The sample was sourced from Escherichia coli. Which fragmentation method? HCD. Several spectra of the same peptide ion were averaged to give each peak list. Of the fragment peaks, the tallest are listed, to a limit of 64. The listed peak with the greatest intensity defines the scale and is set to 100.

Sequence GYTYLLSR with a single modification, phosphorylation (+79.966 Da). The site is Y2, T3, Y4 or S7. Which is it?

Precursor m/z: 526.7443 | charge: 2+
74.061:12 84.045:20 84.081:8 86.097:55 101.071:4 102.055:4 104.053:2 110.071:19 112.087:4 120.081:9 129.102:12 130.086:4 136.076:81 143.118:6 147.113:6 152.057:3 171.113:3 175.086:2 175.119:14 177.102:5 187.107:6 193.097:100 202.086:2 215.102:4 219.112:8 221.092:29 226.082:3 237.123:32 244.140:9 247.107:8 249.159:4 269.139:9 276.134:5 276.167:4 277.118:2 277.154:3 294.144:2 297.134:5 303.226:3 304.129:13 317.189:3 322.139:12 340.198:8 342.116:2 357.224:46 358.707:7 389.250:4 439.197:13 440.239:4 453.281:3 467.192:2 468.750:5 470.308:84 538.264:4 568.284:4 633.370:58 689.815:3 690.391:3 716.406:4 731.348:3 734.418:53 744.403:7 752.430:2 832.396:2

The position is S7, as in GYTYLLS(ph)R. Supporting ion data: y2 at 342.116 and y4 at 568.284. Fit: S7, not Y4. The fragment evidence, b3 at 322.139, y4 at 568.284 and y5 at 731.348, agrees with S7 but not with T3. There is a fit between b2 at 221.092, b3 at 322.139 and y4 at 568.284 and S7, and none between b2 at 221.092, b3 at 322.139 and y4 at 568.284 and Y2.

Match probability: 99%
Peak identities:
ion	m/z
immonium T	74.061
immonium L/I	86.097
immonium R-NH3	112.087
immonium Y	136.076
y1	175.119
a2	193.097
b2	221.092
y2-H3PO4	244.140
internal YL-CO	249.159
y4-NH3^2+	276.134
internal YL	277.154
a3	294.144
b3-H2O	304.129
y5-H3PO4^2+	317.189
b3	322.139
y2	342.116
y3-H3PO4	357.224
b4-H2O	467.192
y4-H3PO4	470.308
y4	568.284
y5-H3PO4	633.370
y5	731.348
y6-H3PO4	734.418
y6	832.396